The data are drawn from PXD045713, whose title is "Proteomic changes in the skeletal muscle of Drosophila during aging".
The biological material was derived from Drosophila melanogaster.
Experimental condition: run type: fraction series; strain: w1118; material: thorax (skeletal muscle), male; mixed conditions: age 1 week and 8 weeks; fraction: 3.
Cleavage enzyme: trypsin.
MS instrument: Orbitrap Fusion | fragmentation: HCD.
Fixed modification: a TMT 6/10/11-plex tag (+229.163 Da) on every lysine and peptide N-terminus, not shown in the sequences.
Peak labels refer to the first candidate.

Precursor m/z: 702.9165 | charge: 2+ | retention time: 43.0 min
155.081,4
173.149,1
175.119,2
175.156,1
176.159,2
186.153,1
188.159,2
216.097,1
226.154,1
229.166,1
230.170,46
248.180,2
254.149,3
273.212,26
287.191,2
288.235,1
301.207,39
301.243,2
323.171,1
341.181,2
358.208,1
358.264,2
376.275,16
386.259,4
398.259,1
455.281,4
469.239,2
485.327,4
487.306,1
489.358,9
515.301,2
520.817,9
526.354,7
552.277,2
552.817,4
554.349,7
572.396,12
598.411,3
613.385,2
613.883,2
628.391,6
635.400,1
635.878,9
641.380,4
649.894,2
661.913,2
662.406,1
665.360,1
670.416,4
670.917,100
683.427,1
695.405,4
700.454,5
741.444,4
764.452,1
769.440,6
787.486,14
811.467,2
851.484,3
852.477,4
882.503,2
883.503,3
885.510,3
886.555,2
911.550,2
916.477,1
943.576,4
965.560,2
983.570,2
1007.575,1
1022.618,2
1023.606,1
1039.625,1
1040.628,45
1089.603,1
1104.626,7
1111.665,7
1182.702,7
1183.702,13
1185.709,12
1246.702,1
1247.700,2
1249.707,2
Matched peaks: 230.170 is tag ion, 254.149 is int. PGV, 273.212 is a(1), 301.207 is b(1), 341.181 is int. PGVS, 358.264 is y(1)-H2O, 376.275 is y(1), 398.259 is b(2), 455.281 is b(3), 469.239 is int. PGVSQ, 489.358 is y(2), 520.817 is y(8)-CH4SO 2+, 526.354 is a(4), 552.817 is y(8) 2+, 554.349 is b(4), 572.396 is y(3)-CH4SO, 613.385 is a(5), 641.380 is b(5), 670.917 is prec-CH4SO 2+, 700.454 is y(4)-CH4SO, 741.444 is a(6), 764.452 is y(4), 769.440 is b(6), 787.486 is y(5)-CH4SO, 851.484 is y(5), 852.477 is b(7)-CH4SO, 886.555 is y(6)-CH4SO, 916.477 is b(7), 943.576 is y(7)-CH4SO, 965.560 is b(8)-CH4SO, 1007.575 is y(7), 1040.628 is y(8)-CH4SO, 1104.626 is y(8)
Leading candidate: APGVSQM(ox)LK (very strong)
Modified residues: oxidation on M7; Formula: C56[13C]8H111N13[15N]2O17S; Precursor error: -2.0 ppm; Intensity explained: 74%; Protein: T-complex protein 1 subunit theta (CCT8, Q7K3J0); Position in protein: 8-16; Protein's organism: Drosophila melanogaster; Measured neutral mass: 1403.818 Da; Order not shown by the fragments: none